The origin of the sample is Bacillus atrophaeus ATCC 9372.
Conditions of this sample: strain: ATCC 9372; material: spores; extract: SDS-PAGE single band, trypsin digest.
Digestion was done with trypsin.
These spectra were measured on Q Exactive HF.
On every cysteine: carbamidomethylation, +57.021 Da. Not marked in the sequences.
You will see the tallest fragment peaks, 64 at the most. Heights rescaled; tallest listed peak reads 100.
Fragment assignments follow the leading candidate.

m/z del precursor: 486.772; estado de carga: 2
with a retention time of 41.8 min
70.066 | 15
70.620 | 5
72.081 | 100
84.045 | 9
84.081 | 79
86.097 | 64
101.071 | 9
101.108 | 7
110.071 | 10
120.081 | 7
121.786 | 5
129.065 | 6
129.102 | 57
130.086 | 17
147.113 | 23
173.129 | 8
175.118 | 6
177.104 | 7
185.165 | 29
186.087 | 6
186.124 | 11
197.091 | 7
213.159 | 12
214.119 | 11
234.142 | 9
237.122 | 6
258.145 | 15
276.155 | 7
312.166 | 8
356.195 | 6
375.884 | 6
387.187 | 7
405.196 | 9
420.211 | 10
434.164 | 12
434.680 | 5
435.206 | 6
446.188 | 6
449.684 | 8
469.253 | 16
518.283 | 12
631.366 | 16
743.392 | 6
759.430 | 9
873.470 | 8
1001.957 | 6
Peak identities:
| m/z | ion |
|---|---|
| 147.11 | y(1) |
| 276.16 | y(2) |
| 405.20 | y(3) |
| 518.28 | y(4) |
| 631.37 | y(5) |
| 759.43 | y(6) |
| 873.47 | y(7) |
| 214.12 | b(2) |
| 129.10 | y(1)-H2O |
| 130.09 | y(1)-NH3 |
| 258.15 | y(2)-H2O |
| 387.19 | y(3)-H2O |
| 197.09 | b(2)-NH3 |
| 186.12 | a(2) |
| 356.20 | int NQL |
| 72.08 | imm(V) |
| 84.05 | imm(E-H2O) |
| 84.08 | imm(K-NH3) |
| 86.10 | imm(L/I) |
| 101.07 | imm(Q) |
| 101.11 | imm(K) |
Assignment: VNQLLEEK
Confidence: 99%
Lower-ranked matches: nothing close
Modified residues: none; Molecular formula: C42H73N11O15; Calculated mass: 971.5288 Da; Backbone bonds with an ion: 7 of 7; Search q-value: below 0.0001; Protein match: Permease IIC component (BATR1942_17245, A0ABM5M2N8); Position in protein: 4-11; Residues whose order the peaks leave open: none